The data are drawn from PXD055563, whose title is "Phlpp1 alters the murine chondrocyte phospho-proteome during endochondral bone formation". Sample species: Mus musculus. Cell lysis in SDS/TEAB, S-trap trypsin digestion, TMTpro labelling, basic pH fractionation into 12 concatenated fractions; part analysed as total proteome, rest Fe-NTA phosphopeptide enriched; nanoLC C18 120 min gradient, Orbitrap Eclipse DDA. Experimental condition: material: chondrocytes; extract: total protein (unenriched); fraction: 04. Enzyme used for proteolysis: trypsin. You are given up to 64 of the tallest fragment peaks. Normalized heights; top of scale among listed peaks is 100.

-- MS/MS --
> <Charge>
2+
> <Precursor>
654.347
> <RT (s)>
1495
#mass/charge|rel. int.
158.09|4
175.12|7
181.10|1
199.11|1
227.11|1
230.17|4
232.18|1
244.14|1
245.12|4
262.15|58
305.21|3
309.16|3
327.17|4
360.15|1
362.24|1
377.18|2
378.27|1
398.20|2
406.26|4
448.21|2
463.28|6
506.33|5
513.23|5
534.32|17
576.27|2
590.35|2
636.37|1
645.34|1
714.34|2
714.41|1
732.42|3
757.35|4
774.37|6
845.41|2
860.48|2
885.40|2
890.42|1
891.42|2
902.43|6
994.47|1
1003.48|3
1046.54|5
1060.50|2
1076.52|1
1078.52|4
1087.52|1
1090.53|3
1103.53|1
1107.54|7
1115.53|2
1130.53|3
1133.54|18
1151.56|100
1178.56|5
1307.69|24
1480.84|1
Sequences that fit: {"[TMTpro]-TGAPTQADSR": "99%"}
PTMs: a TMTpro tag on the N-terminus
Molecular formula: C47[13C]7H91N15[15N]2O20
Calculated mass: 1306.6802 Da
Intensity explained: 53%
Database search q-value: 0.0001
Species: Mus musculus
What each peak is:
158.09: y(1)-NH3
175.12: y(1)
181.10: PT-H2O internal
199.11: PT internal
244.14: y(2)-H2O
245.12: y(2)-NH3
262.15: y(2)
305.21: intact tag
309.16: PTQ-H2O internal
327.17: PTQ internal
360.15: y(3)-NH3
377.18: y(3)
378.27: a(1)
398.20: APTQ internal
406.26: b(1)
448.21: y(4)
463.28: b(2)
506.33: a(3)
513.23: PTQAD internal
534.32: b(3)
576.27: y(5)
645.34: precursor-H2O++
714.41: b(5)-H2O
732.42: b(5)
757.35: y(7)-NH3
774.37: y(7)
845.41: y(8)
860.48: b(6)
885.40: y(9)-NH3
902.43: y(9)
1046.54: b(8)
1307.69: precursor